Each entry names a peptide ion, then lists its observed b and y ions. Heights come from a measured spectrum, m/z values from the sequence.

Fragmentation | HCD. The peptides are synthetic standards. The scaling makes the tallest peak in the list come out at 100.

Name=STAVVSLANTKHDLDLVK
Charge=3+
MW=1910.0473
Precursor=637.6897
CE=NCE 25
"m/e","intensity","label"
"147.113","3","y1"
"189.087","18","b2"
"246.181","2","y2"
"260.124","17","b3"
"359.193","23","b4"
"359.265","3","y3"
"420.235","1","y7++"
"458.261","5","b5"
"474.292","1","y4"
"484.282","1","y8++"
"534.806","1","y9++"
"545.293","1","b6"
"587.376","2","y5"
"591.828","3","y10++"
"605.333","4","b12++"
"627.346","10","y11++"
"683.888","9","y12++"
"702.403","1","y6"
"719.388","1","b14++"
"727.404","66","y13++"
"776.938","100","y14++"
"826.473","48","y15++"
"833.444","1","b16++"
"839.462","4","y7"
"861.991","70","y16++"
"882.978","1","b17++"
"912.515","1","y17++"
"967.557","1","y8"
"1068.605","1","y9"
"1182.648","1","y10"
"1253.685","1","y11"
$$$$

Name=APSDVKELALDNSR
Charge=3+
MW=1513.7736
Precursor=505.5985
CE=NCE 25
"m/e","intensity","label"
"169.097","19","b2"
"175.119","1","y1"
"246.114","1","y4++"
"256.129","2","b3"
"262.151","2","y2"
"299.663","1","b6++"
"302.656","9","y5++"
"338.175","1","y6++"
"364.185","2","b7++"
"371.156","4","b4"
"376.194","12","y3"
"394.717","2","y7++"
"420.727","13","b8++"
"456.245","8","b9++"
"459.238","1","y8++"
"470.225","7","b5"
"491.221","43","y4"
"512.787","3","b10++"
"523.285","7","y9++"
"570.301","3","b11++"
"572.820","19","y10++"
"598.320","2","b6"
"604.305","39","y5"
"630.333","12","y11++"
"673.849","100","y12++"
"675.342","25","y6"
"722.376","29","y13++"
"727.362","5","b7"
"788.426","7","y7"
"840.446","6","b8"
"911.483","10","b9"
"917.469","7","y8"
"1024.567","1","b10"
"1045.564","1","y9"
$$$$

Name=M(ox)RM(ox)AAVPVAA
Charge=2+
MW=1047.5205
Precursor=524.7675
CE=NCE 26
"m/e","intensity","label"
"161.092","19","y2"
"260.160","1","y3"
"297.130","3","b5++"
"346.665","12","b6++"
"357.213","39","y4"
"395.191","48","b7++"
"444.725","13","b8++"
"451.179","1","b3"
"456.282","2","y5"
"480.244","10","b9++"
"522.216","1","b4"
"593.253","7","b5"
"692.322","100","b6"
"789.375","1","b7"
"888.443","21","b8"
"959.480","1","b9"
$$$$

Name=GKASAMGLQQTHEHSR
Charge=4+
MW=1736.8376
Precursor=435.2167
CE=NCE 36
"m/e","intensity","label"
"175.119","35","y1"
"186.124","22","b2"
"256.125","2","y6+++"
"257.161","9","b3"
"262.151","46","y2"
"302.150","2","b7++"
"333.159","45","y5++"
"344.193","12","b4"
"383.683","21","y6++"
"399.210","96","y3"
"415.230","58","b5"
"447.712","3","y7++"
"511.742","11","y8++"
"528.253","100","y4"
"546.270","10","b6"
"568.284","11","y9++"
"596.794","23","y10++"
"603.292","41","b7"
"665.311","78","y5"
"716.376","3","b8"
"766.359","75","y6"
"894.418","37","y7"
"1022.476","11","y8"
$$$$

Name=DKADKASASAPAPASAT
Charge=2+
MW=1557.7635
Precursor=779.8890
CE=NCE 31
"m/e","intensity","label"
"120.066","3","y1"
"191.103","4","y2"
"244.129","5","b2"
"278.135","7","y3"
"315.166","5","b3"
"349.172","2","y4"
"430.193","7","b4"
"446.225","100","y5"
"473.235","3","b10++"
"517.262","5","y6"
"521.762","6","b11++"
"557.280","16","b12++"
"558.288","7","b5"
"605.807","11","b13++"
"614.314","32","y7"
"629.325","6","b6"
"641.325","18","b14++"
"684.841","13","b15++"
"685.352","17","y8"
"716.357","6","b7"
"720.360","14","b16++"
"772.384","2","y9"
"787.394","10","b8"
"843.421","2","y10"
"874.427","12","b9"
"945.464","45","b10"
"1042.516","5","b11"
"1113.553","81","b12"
"1129.585","2","y13"
"1244.612","2","y14"
"1281.643","6","b14"
"1315.649","3","y15"
"1368.675","1","b15"
$$$$

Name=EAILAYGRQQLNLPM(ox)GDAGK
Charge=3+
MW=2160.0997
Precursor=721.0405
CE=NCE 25
"m/e","intensity","label"
"147.113","2","y1"
"201.087","62","b2"
"204.134","4","y2"
"275.171","11","y3"
"314.171","64","b3"
"346.158","22","y7++"
"390.198","1","y4"
"402.700","6","y8++"
"427.255","16","b4"
"447.220","3","y5"
"459.721","1","y9++"
"498.292","14","b5"
"501.772","1","b9++"
"516.263","2","y10++"
"565.801","8","b10++"
"594.255","2","y6"
"622.343","4","b11++"
"661.356","4","b6"
"679.365","8","b12++"
"691.308","69","y7"
"718.377","2","b7"
"722.372","5","y13++"
"735.907","11","b13++"
"750.883","47","y14++"
"784.433","1","b14++"
"804.392","9","y8"
"832.415","84","y15++"
"867.933","100","y16++"
"874.478","1","b8"
"918.435","16","y9"
"924.475","71","y17++"
"981.017","14","y18++"
"1002.537","1","b9"
"1016.536","1","y19++"
"1031.519","3","y10"
"1130.595","2","b10"
"1243.679","1","b11"
"1287.636","1","y12"
"1357.722","1","b12"
"1470.806","3","b13"
$$$$

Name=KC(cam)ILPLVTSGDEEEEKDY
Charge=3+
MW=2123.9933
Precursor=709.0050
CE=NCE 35
"m/e","intensity","label"
"182.081","100","y1"
"289.133","3","b2"
"297.108","8","y2"
"306.681","10","b5++"
"363.223","1","b6++"
"402.217","7","b3"
"412.757","1","b7++"
"425.203","17","y3"
"463.281","3","b8++"
"515.301","31","b4"
"554.246","6","y4"
"612.354","6","b5"
"683.288","5","y5"
"725.438","42","b6"
"812.331","4","y6"
"824.506","15","b7"
"925.554","3","b8"
"941.373","2","y7"
"1113.422","4","y9"
"1200.454","5","y10"
"1301.502","4","y11"
$$$$

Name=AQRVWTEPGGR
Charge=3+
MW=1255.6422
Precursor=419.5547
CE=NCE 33
"m/e","intensity","label"
"175.119","8","y1"
"178.606","1","b3++"
"193.611","25","y4++"
"200.103","3","b2"
"228.140","1","b4++"
"232.140","3","y2"
"289.162","24","y3"
"321.180","2","b5++"
"356.204","11","b3"
"371.703","2","b6++"
"386.215","100","y4"
"436.225","1","b7++"
"455.272","8","b4"
"515.257","6","y5"
"529.281","4","y9++"
"593.310","2","y10++"
"616.305","7","y6"
"641.352","8","b5"
"742.399","7","b6"
"802.384","1","y7"
"871.442","5","b7"
"901.453","1","y8"
$$$$

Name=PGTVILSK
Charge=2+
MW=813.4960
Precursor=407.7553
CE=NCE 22
"m/e","intensity","label"
"147.113","15","y1"
"155.081","28","b2"
"234.145","26","y2"
"256.129","13","b3"
"347.229","16","y3"
"355.198","15","b4"
"460.313","17","y4"
"468.282","17","b5"
"559.381","15","y5"
"581.366","9","b6"
"660.429","42","y6"
"668.398","2","b7"
"717.451","100","y7"
$$$$

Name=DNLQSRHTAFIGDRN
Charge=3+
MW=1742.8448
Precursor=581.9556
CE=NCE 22
"m/e","intensity","label"
"133.061","46","y1"
"230.077","36","b2"
"289.162","15","y2"
"343.161","9","b3"
"361.185","6","y6++"
"404.189","7","y3"
"426.210","28","b7++"
"447.227","11","y8++"
"461.210","64","y4"
"476.733","69","b8++"
"512.252","100","b9++"
"574.294","58","y5"
"585.786","98","b10++"
"637.323","64","y11++"
"642.328","48","b11++"
"701.353","70","y12++"
"714.353","10","b6"
"721.363","66","y6"
"728.352","17","b13++"
"757.895","36","y13++"
"792.400","33","y7"
"806.403","8","b14++"
"893.448","16","y8"
$$$$

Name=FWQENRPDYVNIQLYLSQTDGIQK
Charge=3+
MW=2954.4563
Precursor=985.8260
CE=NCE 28
"m/e","intensity","label"
"147.113","34","y1"
"275.171","29","y2"
"334.155","16","b2"
"388.255","19","y3"
"445.277","38","y4"
"661.352","43","y6"
"668.309","28","b10++"
"725.331","33","b11++"
"781.873","22","b12++"
"845.902","22","b13++"
"876.442","100","y8"
"902.444","24","b14++"
"983.976","20","b15++"
"989.526","78","y9"
"1152.589","91","y10"
"1247.632","19","y21++"
"1265.674","30","y11"
"1335.612","35","b10"
"1393.732","29","y12"
"1449.655","29","b11"
"1506.816","23","y13"
$$$$